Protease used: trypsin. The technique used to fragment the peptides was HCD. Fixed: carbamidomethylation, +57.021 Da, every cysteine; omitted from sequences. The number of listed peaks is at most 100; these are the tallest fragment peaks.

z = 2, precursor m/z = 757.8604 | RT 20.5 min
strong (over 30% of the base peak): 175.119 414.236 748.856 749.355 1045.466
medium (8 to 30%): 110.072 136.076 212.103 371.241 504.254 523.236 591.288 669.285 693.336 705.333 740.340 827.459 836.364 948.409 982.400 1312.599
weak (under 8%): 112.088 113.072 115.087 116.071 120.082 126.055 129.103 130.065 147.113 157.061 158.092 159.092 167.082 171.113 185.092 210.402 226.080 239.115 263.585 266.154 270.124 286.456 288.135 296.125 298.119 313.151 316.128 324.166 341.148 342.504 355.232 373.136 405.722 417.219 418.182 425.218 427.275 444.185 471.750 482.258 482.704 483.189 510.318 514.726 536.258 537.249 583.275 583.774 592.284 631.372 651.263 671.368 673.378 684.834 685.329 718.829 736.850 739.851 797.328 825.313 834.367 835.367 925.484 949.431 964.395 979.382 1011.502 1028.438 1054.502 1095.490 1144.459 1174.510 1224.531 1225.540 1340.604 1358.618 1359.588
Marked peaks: {"y1": 175.12, "y3": 371.24, "y6": 827.46, "y6^2": 414.24, "y7^2": 471.75, "y10^2": 693.34, "b2": 316.13, "b3": 444.19, "b6": 825.31, "b8": 1144.46, "b10": 1340.60, "y1-NH3": 158.09, "y4-NH3": 510.32, "y5-NH3": 673.38, "y6-NH3^2": 405.72, "y8-NH3": 1054.50, "y9-H2O^2": 591.29, "y10-NH3^2": 684.83, "b2-H2O": 298.12, "b9-NH3": 1224.53, "a2": 288.14, "a10": 1312.60, "p-H2O^2": 748.86, "p-NH3^2": 749.36, "internal QED": 373.14, "imm. H": 110.07, "imm. R-NH3": 112.09, "imm. Y": 136.08, "imm. W": 159.09, "b9-NH3 13C": 1225.54}
Likeliest peptide: EWQEDHYRPVR
Conf.: 99%
Formula: C67H95N21O20; Theoretical neutral mass: 1513.7062 Da; Precursor error: +0.0 ppm; Explained intensity: 51%; Bond coverage: 8 of 10; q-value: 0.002; Residues the ladder does not order: Y7-R8, P9-V10